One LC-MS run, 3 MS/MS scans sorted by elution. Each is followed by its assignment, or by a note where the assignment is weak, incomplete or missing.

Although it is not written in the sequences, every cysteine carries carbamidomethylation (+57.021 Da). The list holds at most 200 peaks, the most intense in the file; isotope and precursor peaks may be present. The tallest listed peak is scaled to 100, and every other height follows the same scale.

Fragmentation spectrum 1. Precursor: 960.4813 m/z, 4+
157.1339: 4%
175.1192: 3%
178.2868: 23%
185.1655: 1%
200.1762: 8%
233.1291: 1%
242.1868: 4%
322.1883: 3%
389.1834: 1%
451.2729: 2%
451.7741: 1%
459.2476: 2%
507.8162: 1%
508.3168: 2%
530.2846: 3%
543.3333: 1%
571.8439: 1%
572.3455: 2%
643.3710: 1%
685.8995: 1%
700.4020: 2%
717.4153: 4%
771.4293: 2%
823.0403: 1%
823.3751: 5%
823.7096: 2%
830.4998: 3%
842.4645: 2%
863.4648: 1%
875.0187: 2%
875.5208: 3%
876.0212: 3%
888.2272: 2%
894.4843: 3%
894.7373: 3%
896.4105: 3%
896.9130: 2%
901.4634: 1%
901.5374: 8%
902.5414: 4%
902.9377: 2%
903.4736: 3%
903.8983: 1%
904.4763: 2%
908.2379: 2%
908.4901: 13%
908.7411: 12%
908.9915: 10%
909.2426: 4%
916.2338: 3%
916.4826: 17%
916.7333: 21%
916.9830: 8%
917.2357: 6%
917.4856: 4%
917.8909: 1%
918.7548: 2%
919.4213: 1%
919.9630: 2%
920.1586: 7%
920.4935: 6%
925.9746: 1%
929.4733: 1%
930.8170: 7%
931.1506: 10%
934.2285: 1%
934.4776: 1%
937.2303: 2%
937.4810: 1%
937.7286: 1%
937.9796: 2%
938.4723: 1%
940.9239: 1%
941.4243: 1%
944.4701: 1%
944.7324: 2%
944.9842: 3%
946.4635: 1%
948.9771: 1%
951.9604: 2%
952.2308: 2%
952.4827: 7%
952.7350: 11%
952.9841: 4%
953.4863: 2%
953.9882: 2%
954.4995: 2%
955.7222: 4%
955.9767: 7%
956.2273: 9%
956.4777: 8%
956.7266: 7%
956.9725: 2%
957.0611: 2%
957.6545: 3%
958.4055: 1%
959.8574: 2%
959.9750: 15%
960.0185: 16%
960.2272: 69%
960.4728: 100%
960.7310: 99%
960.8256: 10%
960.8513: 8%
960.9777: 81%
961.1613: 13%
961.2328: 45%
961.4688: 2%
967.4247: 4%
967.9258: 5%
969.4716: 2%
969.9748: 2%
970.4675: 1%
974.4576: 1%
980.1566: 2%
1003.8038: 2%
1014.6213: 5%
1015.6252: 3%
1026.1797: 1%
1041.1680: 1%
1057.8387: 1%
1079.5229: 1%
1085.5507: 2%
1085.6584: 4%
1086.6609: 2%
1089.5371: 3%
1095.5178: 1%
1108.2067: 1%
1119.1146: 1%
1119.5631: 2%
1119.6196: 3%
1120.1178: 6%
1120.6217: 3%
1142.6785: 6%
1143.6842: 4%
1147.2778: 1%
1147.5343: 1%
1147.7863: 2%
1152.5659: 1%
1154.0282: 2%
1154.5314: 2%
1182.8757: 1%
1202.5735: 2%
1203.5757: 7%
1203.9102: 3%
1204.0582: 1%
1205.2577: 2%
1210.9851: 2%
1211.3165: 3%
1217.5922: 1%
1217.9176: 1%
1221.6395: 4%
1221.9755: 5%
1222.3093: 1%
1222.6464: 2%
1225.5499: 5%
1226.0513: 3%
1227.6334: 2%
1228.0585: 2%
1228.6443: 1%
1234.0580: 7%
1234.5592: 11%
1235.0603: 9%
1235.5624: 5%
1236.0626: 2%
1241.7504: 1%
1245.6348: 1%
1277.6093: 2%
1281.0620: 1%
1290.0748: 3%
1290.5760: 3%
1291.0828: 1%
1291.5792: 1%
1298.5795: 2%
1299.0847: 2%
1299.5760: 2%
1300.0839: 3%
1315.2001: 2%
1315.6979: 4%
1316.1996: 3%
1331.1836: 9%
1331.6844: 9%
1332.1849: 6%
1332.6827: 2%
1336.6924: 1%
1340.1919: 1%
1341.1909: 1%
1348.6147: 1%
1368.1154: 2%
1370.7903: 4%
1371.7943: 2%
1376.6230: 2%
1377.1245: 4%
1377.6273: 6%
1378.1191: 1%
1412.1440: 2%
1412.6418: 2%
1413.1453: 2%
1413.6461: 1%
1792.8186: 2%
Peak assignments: none
Ranking: none found

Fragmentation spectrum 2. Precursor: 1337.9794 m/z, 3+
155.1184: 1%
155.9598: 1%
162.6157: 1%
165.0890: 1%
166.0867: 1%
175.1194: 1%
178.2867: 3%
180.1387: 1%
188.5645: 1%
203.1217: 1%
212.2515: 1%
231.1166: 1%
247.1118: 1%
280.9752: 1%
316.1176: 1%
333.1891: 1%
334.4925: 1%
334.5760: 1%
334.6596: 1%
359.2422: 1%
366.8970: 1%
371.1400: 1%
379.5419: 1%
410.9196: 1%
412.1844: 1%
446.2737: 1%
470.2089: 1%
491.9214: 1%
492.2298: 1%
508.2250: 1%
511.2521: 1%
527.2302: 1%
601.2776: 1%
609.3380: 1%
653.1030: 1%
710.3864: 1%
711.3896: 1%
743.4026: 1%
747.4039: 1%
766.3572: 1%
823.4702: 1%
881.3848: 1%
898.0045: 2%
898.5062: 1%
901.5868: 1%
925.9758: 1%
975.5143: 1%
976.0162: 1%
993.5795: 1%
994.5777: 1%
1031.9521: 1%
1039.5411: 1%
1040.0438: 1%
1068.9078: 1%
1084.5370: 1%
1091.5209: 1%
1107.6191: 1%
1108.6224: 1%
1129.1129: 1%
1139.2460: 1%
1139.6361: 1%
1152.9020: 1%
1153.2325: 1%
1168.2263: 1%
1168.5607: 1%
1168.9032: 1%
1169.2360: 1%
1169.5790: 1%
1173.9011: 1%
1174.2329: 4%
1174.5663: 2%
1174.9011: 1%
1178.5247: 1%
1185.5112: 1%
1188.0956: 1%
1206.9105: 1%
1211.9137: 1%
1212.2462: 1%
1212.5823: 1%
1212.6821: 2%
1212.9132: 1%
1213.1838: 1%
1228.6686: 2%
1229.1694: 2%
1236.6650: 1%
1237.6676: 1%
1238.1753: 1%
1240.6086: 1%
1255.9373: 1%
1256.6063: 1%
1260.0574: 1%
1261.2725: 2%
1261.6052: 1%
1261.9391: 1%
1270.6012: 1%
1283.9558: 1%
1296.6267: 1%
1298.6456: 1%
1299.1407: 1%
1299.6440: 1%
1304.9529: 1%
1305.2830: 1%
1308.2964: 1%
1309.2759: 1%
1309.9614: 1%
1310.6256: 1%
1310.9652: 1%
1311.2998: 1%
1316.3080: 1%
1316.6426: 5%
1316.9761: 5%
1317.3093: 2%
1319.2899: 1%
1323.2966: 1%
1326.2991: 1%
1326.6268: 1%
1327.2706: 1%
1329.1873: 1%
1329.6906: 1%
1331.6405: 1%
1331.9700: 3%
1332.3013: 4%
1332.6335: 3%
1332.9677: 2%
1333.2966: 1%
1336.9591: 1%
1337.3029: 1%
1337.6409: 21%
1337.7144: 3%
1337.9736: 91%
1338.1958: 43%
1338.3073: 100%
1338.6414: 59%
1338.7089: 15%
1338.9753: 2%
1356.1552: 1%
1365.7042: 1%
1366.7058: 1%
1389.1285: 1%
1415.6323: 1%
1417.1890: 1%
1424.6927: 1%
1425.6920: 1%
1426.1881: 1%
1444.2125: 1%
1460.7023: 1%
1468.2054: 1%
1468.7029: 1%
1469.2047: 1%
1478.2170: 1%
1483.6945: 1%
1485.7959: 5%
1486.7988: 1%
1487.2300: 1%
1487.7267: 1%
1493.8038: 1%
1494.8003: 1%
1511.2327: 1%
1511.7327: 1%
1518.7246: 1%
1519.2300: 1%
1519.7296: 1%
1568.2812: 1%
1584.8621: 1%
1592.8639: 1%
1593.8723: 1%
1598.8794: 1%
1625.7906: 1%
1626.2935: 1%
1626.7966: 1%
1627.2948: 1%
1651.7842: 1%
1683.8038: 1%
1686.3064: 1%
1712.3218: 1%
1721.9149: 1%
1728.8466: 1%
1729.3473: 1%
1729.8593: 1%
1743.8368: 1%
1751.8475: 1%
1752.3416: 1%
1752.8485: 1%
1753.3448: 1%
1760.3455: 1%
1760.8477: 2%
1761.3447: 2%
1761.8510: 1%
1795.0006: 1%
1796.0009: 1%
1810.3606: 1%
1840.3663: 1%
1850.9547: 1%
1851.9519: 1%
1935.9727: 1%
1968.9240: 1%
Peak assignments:
y1 175.1194
y3 333.1891
y4 446.2737
y5 609.3380
y6 710.3864
y7 823.4702
y9 993.5795
y10 1107.6191
y11 1236.6650
y12 1365.7042
y13 1493.8038
y13^2+ 747.4039
y14 1592.8639
y15 1721.9149
y16 1850.9547
y16^2+ 925.9758
y17^2+ 975.5143
y18^2+ 1039.5411
y22^2+ 1298.6456
y23^2+ 1356.1552
y24^2+ 1424.6927
y25^2+ 1468.2054
y26^2+ 1518.7246
y28^2+ 1625.7906
y31^2+ 1760.3455
y32^3+ 1211.9137
b2 231.1166
b4 492.2298
b13 1415.6323
a2 203.1217
p-CH4SO^3+ 1316.3080
p-H2O^3+ 1331.6405
p^3+ 1337.6409
y6 isotope 711.3896
y17^2+ isotope 976.0162
y9 isotope 994.5777
y18^2+ isotope 1040.0438
y10 isotope 1108.6224
y32^3+ isotope 1212.2462
y32^3+ 2nd isotope 1212.5823
y32^3+ 3rd isotope 1212.9132
y11 isotope 1237.6676
y22^2+ isotope 1299.1407
y22^2+ 2nd isotope 1299.6440
p-CH4SO^3+ isotope 1316.6426
p-CH4SO^3+ 2nd isotope 1316.9761
p-CH4SO^3+ 3rd isotope 1317.3093
p-H2O^3+ isotope 1331.9700
p-H2O^3+ 2nd isotope 1332.3013
p-H2O^3+ 3rd isotope 1332.6335
p^3+ isotope 1337.9736
p^3+ 2nd isotope 1338.3073
p^3+ 3rd isotope 1338.6414
y12 isotope 1366.7058
y25^2+ isotope 1468.7029
y25^2+ 2nd isotope 1469.2047
y13 isotope 1494.8003
y26^2+ isotope 1519.2300
y26^2+ 2nd isotope 1519.7296
y14 isotope 1593.8723
y28^2+ isotope 1626.2935
y28^2+ 2nd isotope 1626.7966
y28^2+ 3rd isotope 1627.2948
y31^2+ isotope 1760.8477
y31^2+ 2nd isotope 1761.3447
y31^2+ 3rd isotope 1761.8510
y16 isotope 1851.9519
Ranking: {"VMFNPGDTITSHDGWQM[+15.9949]QVEEVKEENGLLTYIGTR via the M+1 peak": "fairly high", "VMFNPGDTITSHDGW[+15.9949]QMQVEEVKEENGLLTYIGTR via the M+1 peak": "very low"}
Matched intensity: 71% | Order not shown by the fragments: V1-M2, P5-D7, T8-I9, G14-M17, G27-L28, G33-T34

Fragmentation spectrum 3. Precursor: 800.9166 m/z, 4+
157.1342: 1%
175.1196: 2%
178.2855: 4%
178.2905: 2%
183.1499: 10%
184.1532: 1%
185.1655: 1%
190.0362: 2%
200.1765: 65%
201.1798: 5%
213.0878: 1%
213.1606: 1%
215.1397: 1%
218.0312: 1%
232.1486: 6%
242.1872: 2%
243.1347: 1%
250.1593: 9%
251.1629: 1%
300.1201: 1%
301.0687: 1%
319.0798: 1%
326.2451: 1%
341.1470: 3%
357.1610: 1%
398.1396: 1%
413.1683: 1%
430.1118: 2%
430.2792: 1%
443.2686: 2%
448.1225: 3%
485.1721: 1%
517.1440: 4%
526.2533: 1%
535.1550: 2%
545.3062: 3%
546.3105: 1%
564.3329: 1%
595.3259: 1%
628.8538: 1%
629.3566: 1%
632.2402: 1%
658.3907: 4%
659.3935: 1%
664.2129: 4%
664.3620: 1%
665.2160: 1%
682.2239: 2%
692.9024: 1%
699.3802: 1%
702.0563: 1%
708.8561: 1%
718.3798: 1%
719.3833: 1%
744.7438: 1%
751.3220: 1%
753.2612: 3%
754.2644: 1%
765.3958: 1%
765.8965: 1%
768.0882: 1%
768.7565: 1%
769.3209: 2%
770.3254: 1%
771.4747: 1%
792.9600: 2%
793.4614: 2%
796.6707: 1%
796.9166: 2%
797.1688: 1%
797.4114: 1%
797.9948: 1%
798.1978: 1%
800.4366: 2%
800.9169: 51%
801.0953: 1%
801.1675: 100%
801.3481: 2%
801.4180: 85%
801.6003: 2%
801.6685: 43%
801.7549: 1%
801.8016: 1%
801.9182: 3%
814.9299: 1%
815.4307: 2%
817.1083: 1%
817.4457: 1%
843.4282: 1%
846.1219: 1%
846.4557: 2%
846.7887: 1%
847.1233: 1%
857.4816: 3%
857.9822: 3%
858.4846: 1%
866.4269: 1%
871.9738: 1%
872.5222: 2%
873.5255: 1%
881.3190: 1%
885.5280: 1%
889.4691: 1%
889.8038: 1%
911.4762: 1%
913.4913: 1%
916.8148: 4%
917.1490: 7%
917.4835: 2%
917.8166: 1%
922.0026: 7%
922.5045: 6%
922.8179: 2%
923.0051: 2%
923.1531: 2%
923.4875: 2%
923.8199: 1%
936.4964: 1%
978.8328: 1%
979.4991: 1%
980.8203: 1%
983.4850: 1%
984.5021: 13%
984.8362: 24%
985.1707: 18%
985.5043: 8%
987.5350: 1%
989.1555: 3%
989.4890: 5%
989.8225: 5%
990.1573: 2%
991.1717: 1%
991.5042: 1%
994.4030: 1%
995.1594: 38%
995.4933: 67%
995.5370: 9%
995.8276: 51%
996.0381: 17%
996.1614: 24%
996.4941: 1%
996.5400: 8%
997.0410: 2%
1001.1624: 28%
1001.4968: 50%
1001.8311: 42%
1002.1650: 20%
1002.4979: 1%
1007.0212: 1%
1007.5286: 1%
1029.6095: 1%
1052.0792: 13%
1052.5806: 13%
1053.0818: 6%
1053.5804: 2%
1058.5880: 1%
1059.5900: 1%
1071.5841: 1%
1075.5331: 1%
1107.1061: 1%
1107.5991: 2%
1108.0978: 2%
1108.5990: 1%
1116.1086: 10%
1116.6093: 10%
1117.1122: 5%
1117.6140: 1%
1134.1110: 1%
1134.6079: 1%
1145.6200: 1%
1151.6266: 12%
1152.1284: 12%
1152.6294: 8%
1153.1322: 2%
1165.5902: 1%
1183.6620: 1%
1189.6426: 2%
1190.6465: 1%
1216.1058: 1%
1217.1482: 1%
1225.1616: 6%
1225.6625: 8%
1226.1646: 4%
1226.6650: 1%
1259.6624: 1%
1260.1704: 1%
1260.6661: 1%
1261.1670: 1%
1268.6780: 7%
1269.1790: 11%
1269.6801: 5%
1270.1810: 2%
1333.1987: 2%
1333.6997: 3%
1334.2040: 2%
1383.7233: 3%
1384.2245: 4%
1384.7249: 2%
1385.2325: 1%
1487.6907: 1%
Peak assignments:
y1 175.1196
y4 430.2792
y5 545.3062
y6 658.3907
y7 771.4747
y8 872.5222
y10 1058.5880
y11 1145.6200
y12 1259.6624
y17^2+ 871.9738
b2 213.1606
b3 326.2451
b9 1029.6095
b10 1189.6426
b10^2+ 595.3259
b14^2+ 765.3958
b15^2+ 814.9299
b11-H2O 1268.6780
b12-H2O 1383.7233
a2 185.1655
p-NH3^4+ 796.6707
y5 isotope 546.3105
y6 isotope 659.3935
b14^2+ isotope 765.8965
p-NH3^4+ isotope 796.9166
p-NH3^4+ 2nd isotope 797.1688
b15^2+ isotope 815.4307
y8 isotope 873.5255
y10 isotope 1059.5900
b10 isotope 1190.6465
y12 isotope 1260.6661
b11-H2O isotope 1269.6801
b12-H2O isotope 1384.7249
Ranking: {"IVILPHQDLCPDGAVLEANSGETILDAALR": "fairly high"}
Matched intensity: 5% | Order not shown by the fragments: I1-V2, L4-L9, P11-G13, L16-A18, G21-E22, A27-L29

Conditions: Species: Escherichia coli. Experimental condition: fraction: peptide SEC fraction 6. The proteins underwent trypsin digestion. The measurements used Orbitrap Fusion Lumos as the mass spectrometer and HCD for fragmentation.